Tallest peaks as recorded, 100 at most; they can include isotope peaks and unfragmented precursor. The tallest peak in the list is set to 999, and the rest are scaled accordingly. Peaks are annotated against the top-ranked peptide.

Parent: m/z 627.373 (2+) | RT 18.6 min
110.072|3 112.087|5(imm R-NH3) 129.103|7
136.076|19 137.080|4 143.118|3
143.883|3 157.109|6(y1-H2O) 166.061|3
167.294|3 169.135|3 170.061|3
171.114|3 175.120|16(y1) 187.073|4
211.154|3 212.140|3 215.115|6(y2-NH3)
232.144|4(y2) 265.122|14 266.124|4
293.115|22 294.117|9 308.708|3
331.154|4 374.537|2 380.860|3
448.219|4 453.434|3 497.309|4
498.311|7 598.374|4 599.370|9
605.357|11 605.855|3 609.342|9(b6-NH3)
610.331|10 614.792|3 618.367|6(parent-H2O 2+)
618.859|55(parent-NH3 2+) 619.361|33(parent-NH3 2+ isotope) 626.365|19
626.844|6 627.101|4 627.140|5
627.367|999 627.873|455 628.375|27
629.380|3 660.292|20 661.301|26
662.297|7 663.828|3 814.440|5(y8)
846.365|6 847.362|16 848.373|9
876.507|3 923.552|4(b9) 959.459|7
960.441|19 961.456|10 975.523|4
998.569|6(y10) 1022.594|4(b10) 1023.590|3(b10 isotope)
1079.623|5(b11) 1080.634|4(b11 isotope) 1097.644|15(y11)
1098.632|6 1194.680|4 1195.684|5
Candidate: RVALGEPVTVGR
Confidence in the match: very likely, 90%
Chemical formula: C54H96N18O16 | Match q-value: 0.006 | Protein: NADPH-dependent glutamate synthase beta chain (SAMN02745219_00786, A0A1M6CWT1) | Stretches of unproven order: A3-L4, G5-T9

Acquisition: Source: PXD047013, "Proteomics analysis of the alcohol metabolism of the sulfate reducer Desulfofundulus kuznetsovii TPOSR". The sample under study is from Desulfofundulus sp. TPOSR. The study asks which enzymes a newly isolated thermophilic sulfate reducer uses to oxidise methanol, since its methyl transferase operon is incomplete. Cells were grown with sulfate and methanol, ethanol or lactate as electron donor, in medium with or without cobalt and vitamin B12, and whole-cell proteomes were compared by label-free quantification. Recorded for this sample: strain: TPOSR (DSM 110707); genome: GCF_011393055.1; material: cells; treatment: lactate (20 mM) as electron donor; time: mid-exponential phase. Protease: trypsin. Acquired on Orbitrap Exploris 480 with HCD.